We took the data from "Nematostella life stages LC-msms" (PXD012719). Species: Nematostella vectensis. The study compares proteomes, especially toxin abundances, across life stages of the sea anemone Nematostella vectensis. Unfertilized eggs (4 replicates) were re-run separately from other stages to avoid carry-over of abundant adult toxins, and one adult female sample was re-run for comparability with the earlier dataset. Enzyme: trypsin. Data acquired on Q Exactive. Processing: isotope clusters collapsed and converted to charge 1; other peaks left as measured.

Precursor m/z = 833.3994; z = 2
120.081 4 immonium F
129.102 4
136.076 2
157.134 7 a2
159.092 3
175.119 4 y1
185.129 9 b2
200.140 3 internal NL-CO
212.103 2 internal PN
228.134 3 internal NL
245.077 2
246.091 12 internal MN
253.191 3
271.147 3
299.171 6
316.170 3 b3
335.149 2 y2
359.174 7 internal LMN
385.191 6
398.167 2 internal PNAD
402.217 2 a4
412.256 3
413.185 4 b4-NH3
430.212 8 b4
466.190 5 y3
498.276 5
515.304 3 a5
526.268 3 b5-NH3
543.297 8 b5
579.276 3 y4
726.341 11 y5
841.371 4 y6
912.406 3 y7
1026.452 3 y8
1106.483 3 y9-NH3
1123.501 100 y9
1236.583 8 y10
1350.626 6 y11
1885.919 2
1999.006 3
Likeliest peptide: ALMNLPNADFIMC[Carbamidomethyl]R
Match probability: 99%
Mods: carbamidomethylation on C13
Molecular formula: C71H116N20O20S3
Monoisotopic mass: 1664.7837 Da
Precursor error: +0.3 ppm
Share of listed intensity explained: 85%
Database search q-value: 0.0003
Observed mass: 1664.784 Da
Stretches of unproven order: A1-L2